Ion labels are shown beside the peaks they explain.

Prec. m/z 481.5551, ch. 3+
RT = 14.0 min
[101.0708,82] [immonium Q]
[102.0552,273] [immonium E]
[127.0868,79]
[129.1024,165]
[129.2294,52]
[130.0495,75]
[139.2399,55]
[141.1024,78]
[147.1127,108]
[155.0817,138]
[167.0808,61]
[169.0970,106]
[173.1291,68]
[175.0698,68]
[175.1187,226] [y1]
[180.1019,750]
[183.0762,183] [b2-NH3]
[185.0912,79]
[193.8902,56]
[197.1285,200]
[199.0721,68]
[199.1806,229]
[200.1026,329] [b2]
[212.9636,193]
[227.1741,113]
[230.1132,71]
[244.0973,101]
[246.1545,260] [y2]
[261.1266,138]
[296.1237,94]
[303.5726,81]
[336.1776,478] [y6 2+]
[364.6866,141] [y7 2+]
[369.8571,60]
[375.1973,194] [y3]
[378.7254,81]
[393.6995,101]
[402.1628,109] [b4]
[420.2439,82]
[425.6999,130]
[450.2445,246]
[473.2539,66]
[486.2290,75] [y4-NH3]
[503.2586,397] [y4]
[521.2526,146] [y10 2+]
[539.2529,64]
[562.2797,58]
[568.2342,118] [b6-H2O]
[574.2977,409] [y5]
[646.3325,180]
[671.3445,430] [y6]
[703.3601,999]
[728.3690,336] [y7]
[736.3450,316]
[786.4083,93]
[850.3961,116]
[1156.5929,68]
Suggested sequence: AQDSPSEGPAQEAR [99%]
Mods: none; Calculated monoisotopic mass: 1441.6433 Da; Share of listed intensity explained: 42%; Backbone bonds with an ion: 9 of 13; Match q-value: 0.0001; From protein: Cadherin related family member 2 (CDHR2, A0ABI0NJ88); Protein's organism: Bos taurus; Observed mass: 1441.643 Da

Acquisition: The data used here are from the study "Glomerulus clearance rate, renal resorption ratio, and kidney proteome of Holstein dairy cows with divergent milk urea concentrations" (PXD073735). The sample was taken from Bos taurus. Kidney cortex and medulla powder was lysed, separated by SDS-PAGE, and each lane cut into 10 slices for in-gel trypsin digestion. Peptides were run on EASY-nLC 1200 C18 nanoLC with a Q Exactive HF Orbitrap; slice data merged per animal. Sample details: strain: German Holstein; material: kidney cortex and medulla; medium: total mixed ration, 15% crude protein. Digestion enzyme: trypsin. Instrument used: Q Exactive HF.